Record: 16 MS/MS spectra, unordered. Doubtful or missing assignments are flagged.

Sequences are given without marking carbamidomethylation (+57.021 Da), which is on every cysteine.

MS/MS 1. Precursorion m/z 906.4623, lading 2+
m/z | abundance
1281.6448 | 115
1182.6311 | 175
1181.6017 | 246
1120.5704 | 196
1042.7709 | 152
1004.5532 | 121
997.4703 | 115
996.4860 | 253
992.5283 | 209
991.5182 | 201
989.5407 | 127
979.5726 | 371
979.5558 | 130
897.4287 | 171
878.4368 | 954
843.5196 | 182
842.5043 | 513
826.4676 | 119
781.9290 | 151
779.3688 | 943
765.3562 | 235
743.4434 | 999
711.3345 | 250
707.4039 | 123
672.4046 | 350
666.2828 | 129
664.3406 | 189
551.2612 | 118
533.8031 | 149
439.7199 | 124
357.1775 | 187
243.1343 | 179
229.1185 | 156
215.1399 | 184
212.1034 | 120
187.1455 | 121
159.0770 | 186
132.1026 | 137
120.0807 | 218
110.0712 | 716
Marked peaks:
- y1+, 132.10
- b2+, 243.13
- b3+, 357.18
- b6+, 711.33
- b7+, 897.43
- b8+, 996.49
- a2+, 215.14
Interpretation: LENPQEWVGQVEISAL (fair)

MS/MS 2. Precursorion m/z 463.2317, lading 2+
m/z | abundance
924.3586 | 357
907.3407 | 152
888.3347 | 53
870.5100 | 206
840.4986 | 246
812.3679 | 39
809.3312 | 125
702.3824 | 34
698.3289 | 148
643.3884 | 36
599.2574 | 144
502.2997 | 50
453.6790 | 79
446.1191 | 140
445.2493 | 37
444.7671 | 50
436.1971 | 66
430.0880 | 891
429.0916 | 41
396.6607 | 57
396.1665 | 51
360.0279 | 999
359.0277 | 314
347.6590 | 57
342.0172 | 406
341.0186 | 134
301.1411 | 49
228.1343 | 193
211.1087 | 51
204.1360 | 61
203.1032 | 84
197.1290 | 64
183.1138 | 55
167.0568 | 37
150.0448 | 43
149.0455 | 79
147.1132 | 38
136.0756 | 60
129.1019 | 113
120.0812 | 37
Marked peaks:
- y3+, 436.20
- y4+, 599.26
- y5+, 698.33
- y6+, 812.37
- b2+, 228.13
- b2-NH3+, 211.11
- Y immonium, 136.08
Interpretation: LNVYTCR (fair)

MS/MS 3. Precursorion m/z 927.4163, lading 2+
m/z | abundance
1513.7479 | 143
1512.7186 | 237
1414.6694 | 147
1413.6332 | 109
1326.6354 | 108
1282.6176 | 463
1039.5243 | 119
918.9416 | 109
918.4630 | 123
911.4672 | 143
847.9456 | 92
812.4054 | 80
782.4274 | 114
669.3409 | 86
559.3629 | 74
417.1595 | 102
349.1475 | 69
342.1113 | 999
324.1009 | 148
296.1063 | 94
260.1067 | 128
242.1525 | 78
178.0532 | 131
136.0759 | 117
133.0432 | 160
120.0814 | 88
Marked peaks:
- y2+, 342.11
- b6+, 669.34
- b7+, 782.43
- b8+, 911.47
- b9+, 1039.52
- b11+, 1282.62
- b12+, 1413.63
- b13+, 1512.72
- y2-H2O+, 324.10
- internal-VC, 260.11
- C(cam) immonium, 133.04
- Y immonium, 136.08
Interpretation: VHTVMTLEQQDMVCY (firm)
PTMs: only the fixed ones; Molecular formula: C78H124N20O26S3; Bond coverage: 7 of 14

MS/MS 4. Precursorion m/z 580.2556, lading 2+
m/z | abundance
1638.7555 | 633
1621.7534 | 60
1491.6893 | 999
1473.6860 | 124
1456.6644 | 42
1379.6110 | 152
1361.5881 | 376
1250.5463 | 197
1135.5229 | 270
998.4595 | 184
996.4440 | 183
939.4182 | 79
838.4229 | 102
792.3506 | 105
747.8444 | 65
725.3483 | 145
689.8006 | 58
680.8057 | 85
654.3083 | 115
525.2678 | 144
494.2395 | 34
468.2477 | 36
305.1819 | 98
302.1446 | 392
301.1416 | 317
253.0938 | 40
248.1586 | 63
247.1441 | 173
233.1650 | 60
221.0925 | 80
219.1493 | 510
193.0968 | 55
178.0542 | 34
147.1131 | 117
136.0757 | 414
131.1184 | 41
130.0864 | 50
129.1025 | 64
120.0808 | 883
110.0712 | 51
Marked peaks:
- y1+, 147.11
- y6+, 792.35
- y7+, 939.42
- y8+, 996.44
- b2+, 221.09
- y1-H2O+, 129.10
- y1-NH3+, 130.09
- a2+, 193.10
- F immonium, 120.08
- Y immonium, 136.08
Interpretation: YGFNEDTWK (good)
PTMs: none; Molecular formula: C54H70N12O17; Bond coverage: 4 of 8

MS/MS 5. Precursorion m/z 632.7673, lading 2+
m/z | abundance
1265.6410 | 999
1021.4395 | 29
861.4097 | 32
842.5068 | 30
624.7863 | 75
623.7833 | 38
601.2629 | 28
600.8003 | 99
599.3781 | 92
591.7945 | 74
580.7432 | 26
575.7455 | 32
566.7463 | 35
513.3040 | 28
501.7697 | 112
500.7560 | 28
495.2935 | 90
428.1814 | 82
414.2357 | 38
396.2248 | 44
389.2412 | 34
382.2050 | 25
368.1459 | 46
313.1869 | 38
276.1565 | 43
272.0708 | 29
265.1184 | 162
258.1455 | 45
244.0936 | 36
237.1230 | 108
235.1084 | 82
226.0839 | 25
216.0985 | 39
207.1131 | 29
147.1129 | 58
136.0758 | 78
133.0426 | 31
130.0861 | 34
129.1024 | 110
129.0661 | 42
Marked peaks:
- y5+, 601.26
- y7+, 861.41
- y8+, 1021.44
- y9++, 575.75
- b2+, 244.09
- y9-H2O++, 566.75
- b2-H2O+, 226.08
- a2+, 216.10
- C(cam) immonium, 133.04
Interpretation: NECFLSHKDD (fair)

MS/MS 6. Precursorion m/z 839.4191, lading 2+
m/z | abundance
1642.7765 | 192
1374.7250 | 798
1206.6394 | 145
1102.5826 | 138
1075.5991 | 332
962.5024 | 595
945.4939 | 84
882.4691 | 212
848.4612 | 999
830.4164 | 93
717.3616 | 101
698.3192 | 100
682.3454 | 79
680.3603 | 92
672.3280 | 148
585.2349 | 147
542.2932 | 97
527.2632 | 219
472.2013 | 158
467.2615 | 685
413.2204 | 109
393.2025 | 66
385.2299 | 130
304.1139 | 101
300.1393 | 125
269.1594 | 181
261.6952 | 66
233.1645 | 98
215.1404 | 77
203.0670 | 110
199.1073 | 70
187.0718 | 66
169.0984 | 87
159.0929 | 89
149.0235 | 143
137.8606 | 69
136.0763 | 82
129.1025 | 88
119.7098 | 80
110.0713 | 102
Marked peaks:
- y2+, 269.16
- y4+, 467.26
- y6+, 680.36
- y8+, 848.46
- y9+, 962.50
- y10+, 1075.60
- y11+, 1206.64
- y13+, 1374.73
- b2+, 203.07
- b3+, 304.11
- b5+, 472.20
- y9-NH3+, 945.49
- b6-H2O+, 585.23
- b7-H2O+, 698.32
- parent-H2O++, 830.42
- internal-PA, 169.10
- internal-TP, 199.11
- internal-PAM, 300.14
- internal-PAML, 413.22
- internal-PAMLN, 527.26
- H immonium, 110.07
Interpretation: SDTPAMLNPANVPTHL (firm)
PTMs: none; Molecular formula: C72H116N20O24S; Bond coverage: 9 of 15

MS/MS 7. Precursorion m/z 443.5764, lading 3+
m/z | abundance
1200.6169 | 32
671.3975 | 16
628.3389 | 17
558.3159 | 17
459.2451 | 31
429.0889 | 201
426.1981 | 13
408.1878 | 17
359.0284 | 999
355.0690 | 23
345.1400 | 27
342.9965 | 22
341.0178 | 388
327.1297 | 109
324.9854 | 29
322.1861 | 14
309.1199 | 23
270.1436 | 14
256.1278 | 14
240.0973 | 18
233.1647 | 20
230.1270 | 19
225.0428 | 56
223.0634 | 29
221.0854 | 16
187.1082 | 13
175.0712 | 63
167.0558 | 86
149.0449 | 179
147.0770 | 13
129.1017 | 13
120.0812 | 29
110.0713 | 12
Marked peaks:
- y2+, 322.19
- y3+, 459.25
- y3++, 230.13
- y4+, 558.32
- y5+, 671.40
- y10+, 1200.62
- H immonium, 110.07
- F immonium, 120.08
Interpretation: KPSDVMLVHFR (good)
PTMs: none; Molecular formula: C60H97N17O15S; Bond coverage: 5 of 10

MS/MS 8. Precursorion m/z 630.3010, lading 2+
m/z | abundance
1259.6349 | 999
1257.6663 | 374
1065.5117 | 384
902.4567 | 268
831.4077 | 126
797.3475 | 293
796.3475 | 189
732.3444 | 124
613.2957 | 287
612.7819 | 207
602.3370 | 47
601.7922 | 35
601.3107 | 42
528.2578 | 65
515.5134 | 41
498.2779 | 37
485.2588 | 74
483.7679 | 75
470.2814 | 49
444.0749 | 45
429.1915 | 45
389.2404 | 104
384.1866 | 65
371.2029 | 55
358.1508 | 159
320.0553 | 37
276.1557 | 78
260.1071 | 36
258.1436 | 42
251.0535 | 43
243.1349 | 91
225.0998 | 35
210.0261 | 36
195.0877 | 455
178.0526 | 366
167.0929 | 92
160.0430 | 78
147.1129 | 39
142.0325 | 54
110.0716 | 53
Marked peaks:
- y5+, 601.31
- y6+, 732.34
- y7+, 831.41
- y8+, 902.46
- y9+, 1065.51
- y10++, 601.79
- b2+, 195.09
- b3+, 358.15
- b4+, 429.19
- b5+, 528.26
- a2+, 167.09
- H immonium, 110.07
Interpretation: GHYAVMNNPTR (firm)
PTMs: none; Molecular formula: C53H82N18O16S; Bond coverage: 6 of 10

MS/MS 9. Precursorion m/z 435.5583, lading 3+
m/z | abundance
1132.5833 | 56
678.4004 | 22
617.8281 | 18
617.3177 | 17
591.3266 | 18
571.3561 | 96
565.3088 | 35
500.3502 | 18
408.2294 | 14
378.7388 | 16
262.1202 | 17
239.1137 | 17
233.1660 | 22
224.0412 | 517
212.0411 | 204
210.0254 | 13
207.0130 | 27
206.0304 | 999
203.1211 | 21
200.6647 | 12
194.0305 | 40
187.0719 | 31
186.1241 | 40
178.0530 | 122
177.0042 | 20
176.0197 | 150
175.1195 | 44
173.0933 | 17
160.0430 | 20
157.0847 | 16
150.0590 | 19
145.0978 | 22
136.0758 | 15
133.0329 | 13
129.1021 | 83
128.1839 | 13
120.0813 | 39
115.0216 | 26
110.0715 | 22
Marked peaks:
- y1+, 175.12
- y4+, 565.31
- y5+, 678.40
- y6++, 408.23
- y9+, 1132.58
- y10++, 617.32
- b2+, 173.09
- a2+, 145.10
- H immonium, 110.07
- Y immonium, 136.08
Interpretation: ATSETHIYQVR (good)
PTMs: none; Molecular formula: C56H89N17O19; Bond coverage: 6 of 10

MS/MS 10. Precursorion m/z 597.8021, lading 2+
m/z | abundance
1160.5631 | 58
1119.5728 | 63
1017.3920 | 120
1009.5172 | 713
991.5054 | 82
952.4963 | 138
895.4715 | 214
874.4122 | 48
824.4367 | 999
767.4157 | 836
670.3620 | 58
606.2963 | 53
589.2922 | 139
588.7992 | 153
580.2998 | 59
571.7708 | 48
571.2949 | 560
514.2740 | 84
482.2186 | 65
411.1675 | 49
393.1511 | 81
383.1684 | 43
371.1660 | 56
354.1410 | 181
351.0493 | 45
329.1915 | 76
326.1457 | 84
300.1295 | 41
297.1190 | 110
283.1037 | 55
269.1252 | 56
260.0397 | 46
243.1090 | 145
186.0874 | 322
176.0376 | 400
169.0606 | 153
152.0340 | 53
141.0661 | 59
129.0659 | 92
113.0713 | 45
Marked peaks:
- y3+, 329.19
- y5+, 514.27
- y6+, 571.29
- y7+, 670.36
- y8+, 767.42
- y9+, 824.44
- y10+, 895.47
- y11+, 952.50
- y12+, 1009.52
- b2+, 186.09
- b3+, 243.11
- b4+, 300.13
- b5+, 371.17
- b2-NH3+, 169.06
- b4-NH3+, 283.10
- b5-NH3+, 354.14
- b8-H2O+, 606.30
- parent-H2O++, 588.80
- parent-NH3++, 589.29
- internal-GA, 129.07
Interpretation: GQGGAGPVGGQGPR (firm)
PTMs: none; Molecular formula: C48H79N19O17; Bond coverage: 9 of 13

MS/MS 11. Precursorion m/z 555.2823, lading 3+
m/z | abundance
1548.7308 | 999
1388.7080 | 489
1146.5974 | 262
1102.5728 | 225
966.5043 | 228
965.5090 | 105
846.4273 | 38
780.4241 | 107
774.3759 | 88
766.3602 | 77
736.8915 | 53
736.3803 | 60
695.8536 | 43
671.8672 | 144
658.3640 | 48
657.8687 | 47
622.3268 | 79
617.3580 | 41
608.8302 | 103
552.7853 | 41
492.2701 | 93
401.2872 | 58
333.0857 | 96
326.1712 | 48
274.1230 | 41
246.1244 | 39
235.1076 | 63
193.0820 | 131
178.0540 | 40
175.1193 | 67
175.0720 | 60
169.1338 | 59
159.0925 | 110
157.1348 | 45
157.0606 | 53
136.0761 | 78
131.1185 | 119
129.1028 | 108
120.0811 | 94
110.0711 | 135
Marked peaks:
- y2+, 193.08
- b8++, 492.27
- b9+, 1146.60
- b10++, 622.33
- b11++, 671.87
- b12++, 736.38
- y2-H2O+, 175.07
- b8-NH3+, 966.50
- internal-PVE, 326.17
- H immonium, 110.07
- F immonium, 120.08
- Y immonium, 136.08
Interpretation: KIETFLNHYPVESS (good)
PTMs: none; Molecular formula: C76H114N18O24; Bond coverage: 5 of 13

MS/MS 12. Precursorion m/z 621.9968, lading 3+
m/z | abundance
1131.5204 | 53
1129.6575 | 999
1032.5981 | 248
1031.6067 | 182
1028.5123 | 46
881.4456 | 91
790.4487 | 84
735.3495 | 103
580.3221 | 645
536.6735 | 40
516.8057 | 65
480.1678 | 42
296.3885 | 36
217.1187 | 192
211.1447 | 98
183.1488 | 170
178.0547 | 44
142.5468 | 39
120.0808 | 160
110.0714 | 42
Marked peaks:
- y5+, 580.32
- y7+, 790.45
- y9+, 1032.60
- y9++, 516.81
- y10+, 1129.66
- b6+, 735.35
- internal-PL-CO, 183.15
- internal-PL, 211.14
- H immonium, 110.07
- F immonium, 120.08
Interpretation: SYHSLFPLEPLPPPNR (fair)

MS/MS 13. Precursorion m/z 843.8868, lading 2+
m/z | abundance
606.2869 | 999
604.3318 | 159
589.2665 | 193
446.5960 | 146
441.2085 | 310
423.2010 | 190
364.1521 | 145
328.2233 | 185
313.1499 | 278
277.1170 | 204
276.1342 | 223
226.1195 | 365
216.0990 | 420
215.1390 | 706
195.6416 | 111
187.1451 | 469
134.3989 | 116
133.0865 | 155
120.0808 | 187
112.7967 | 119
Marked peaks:
- y5+, 606.29
- b2+, 215.14
- b3+, 328.22
- b5+, 604.33
- y2-H2O+, 276.13
- y2-NH3+, 277.12
- y3-NH3+, 364.15
- y5-NH3+, 589.27
- a2+, 187.15
- internal-QS, 216.10
- internal-PQ, 226.12
- internal-PQS, 313.15
- internal-PQSQ, 441.21
- F immonium, 120.08
Interpretation: TLIFESECTPQSQF (good)
PTMs: only the fixed ones; Molecular formula: C74H111N17O26S; Bond coverage: 4 of 13

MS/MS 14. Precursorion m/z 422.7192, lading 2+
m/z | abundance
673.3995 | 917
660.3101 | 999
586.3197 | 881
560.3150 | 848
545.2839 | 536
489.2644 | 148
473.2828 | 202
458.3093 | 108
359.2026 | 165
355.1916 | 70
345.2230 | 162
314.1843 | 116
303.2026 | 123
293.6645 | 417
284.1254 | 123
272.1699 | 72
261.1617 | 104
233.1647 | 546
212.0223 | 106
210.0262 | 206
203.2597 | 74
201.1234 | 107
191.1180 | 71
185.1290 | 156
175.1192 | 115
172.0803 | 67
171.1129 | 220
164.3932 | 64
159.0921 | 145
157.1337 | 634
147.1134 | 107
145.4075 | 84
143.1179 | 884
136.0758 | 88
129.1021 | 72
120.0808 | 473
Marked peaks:
- y1+, 175.12
- y2+, 272.17
- y3+, 359.20
- y4+, 545.28
- y5+, 660.31
- b2+, 185.13
- a2+, 157.13
- W immonium, 159.09
Interpretation: ALDWSPR (firm)
PTMs: none; Molecular formula: C38H57N11O11; Bond coverage: 5 of 6

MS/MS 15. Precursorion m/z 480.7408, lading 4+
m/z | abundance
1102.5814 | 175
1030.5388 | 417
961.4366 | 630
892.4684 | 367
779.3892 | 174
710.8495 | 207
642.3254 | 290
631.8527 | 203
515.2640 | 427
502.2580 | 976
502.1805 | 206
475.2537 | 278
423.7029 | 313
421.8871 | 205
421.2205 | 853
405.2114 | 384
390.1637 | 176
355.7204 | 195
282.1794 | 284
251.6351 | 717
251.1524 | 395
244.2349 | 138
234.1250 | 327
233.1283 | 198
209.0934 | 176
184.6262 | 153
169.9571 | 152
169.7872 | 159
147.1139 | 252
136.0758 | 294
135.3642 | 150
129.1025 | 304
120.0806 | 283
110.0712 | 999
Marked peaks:
- y1+, 147.11
- y4+, 405.21
- y5+, 502.26
- y5++, 251.64
- b2+, 251.15
- b5+, 642.33
- b7+, 892.47
- b8++, 515.26
- y1-H2O+, 129.10
- internal-PYE, 390.16
- H immonium, 110.07
- Y immonium, 136.08
Interpretation: LHYDLLHHPYEPSGNK (good)
PTMs: none; Molecular formula: C88H126N24O25; Bond coverage: 7 of 15

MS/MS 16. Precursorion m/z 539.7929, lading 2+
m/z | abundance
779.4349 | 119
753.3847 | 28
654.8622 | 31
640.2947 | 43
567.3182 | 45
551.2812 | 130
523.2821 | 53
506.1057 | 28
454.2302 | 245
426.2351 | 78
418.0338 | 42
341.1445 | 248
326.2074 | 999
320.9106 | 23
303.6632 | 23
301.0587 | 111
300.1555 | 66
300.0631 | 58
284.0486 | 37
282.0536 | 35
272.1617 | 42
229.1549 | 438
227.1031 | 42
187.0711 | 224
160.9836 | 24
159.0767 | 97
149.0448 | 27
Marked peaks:
- y2+, 229.15
- y3+, 326.21
- y7+, 779.43
- b2+, 187.07
- b3+, 300.16
- b6+, 640.29
- b7+, 753.38
- a2+, 159.08
- a3+, 272.16
- internal-PE, 227.10
- internal-PEN, 341.14
- internal-IPEN, 454.23
- internal-PENLP, 551.28
Interpretation: DAIPENLPPL (firm)
PTMs: none; Molecular formula: C49H79N11O16; Bond coverage: 5 of 9

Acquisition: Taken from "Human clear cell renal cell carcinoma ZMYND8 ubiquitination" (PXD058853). The analysed material came from Homo sapiens. The study asks how the ubiquitin ligase adaptor SPOP modifies ZMYND8 in clear cell renal cell carcinoma and drives mTOR inhibitor resistance. For this dataset, tagged ZMYND8 was co-expressed with ubiquitin and SPOP in 293T cells and immunopurified (anti-HA or anti-Flag) to map ubiquitination sites. For digestion, trypsin was used. Spectra were acquired on LTQ Orbitrap Elite. Where isotope peaks gave a fragment's charge, it was converted to its singly charged m/z.